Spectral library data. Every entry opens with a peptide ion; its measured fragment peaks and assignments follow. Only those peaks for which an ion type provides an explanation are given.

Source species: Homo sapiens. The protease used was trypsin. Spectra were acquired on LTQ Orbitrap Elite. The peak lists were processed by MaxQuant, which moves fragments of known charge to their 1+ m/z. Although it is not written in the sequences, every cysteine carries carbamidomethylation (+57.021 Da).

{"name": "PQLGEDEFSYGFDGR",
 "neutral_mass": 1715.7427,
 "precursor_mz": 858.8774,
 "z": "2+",
 "mz": [120.081, 171.112, 175.119, 198.124, 214.154, 226.119, 232.141, 242.150, 339.203, 347.167, 396.224, 494.232, 525.265, 551.256, 640.291, 714.317, 769.340, 801.353, 849.874, 916.403, 948.425, 1077.461, 1192.492, 1321.525, 1360.558, 1378.554, 1491.636, 1602.652, 1619.693],
 "height": [6, 2, 4, 19, 5, 100, 31, 4, 28, 6, 4, 4, 11, 19, 15, 18, 2, 35, 7, 2, 23, 25, 30, 11, 2, 70, 96, 3, 8],
 "label": ["imm. F", "internal LG", "y1", "a2", "internal QL-CO", "b2", "y2", "internal QL", "b3", "y3", "b4", "y4", "b5", "y5", "b6", "y6", "b7", "y7", "p-H2O^2+", "b8", "y8", "y9", "y10", "y11", "y12-H2O", "y12", "y13", "y14-NH3", "y14"]}
Conf.: 99%

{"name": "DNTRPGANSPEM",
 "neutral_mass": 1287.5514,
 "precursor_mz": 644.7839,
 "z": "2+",
 "mz": [150.058, 230.076, 261.087, 331.123, 358.144, 376.153, 448.702, 457.206, 463.187, 487.225, 505.733, 561.737, 712.333, 784.331, 802.338, 826.374, 885.412, 895.384, 913.410, 1139.488],
 "height": [19, 10, 10, 7, 7, 89, 15, 17, 8, 43, 10, 10, 9, 8, 19, 21, 22, 32, 100, 17],
 "label": ["y1", "b2", "y2-H2O", "b3", "y3-H2O", "y3", "b9-NH3^2+", "b9^2+", "y4", "b4", "b10^2+", "b11-NH3^2+", "b7", "y8-H2O", "y8", "b8", "a9", "b9-H2O", "b9", "b11"]}
Conf.: 99%

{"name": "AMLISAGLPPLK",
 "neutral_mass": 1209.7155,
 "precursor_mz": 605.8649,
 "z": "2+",
 "mz": [175.090, 183.113, 199.181, 201.124, 203.085, 227.175, 242.150, 245.133, 314.210, 316.170, 357.254, 454.303, 624.410, 644.345, 695.451, 782.477, 895.565, 1008.650],
 "height": [31, 6, 21, 10, 59, 10, 5, 6, 7, 40, 8, 100, 14, 7, 16, 86, 33, 14],
 "label": ["a2", "internal IS-H2O", "internal LI-CO", "internal IS", "b2", "internal LI", "internal AGL", "internal ML", "internal LIS", "b3", "y3", "y4", "y6", "b7", "y7", "y8", "y9", "y10"]}
Conf.: 99%

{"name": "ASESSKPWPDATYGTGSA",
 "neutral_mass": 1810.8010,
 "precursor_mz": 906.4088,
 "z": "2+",
 "mz": [131.083, 136.076, 145.062, 159.077, 177.088, 216.099, 216.135, 221.093, 234.111, 270.109, 284.139, 303.130, 317.145, 322.139, 335.156, 374.167, 375.157, 392.178, 444.177, 537.227, 555.244, 590.277, 620.280, 629.295, 656.282, 789.865, 809.362, 855.397, 873.409, 939.408, 1156.538, 1222.536, 1239.570, 1257.574, 1420.650],
 "height": [16, 74, 16, 45, 38, 14, 20, 13, 21, 20, 20, 25, 23, 19, 21, 47, 13, 40, 23, 17, 31, 17, 24, 19, 24, 17, 15, 26, 100, 50, 58, 22, 23, 74, 54],
 "label": ["a2", "imm. Y", "internal GS", "b2", "y2", "y3-H2O", "internal SK", "internal YG", "y3", "b3-H2O", "internal PW", "internal GTGS", "y4-H2O", "internal TYG", "y4", "y5-H2O", "b4", "y5", "b5-H2O", "y6-H2O", "y6", "b6", "b12-H2O^2+", "b12^2+", "y7", "b15^2+", "b16-H2O^2+", "b8-H2O", "b8", "y10", "b11", "y12", "b12-H2O", "b12", "b13"]}
Conf.: 99%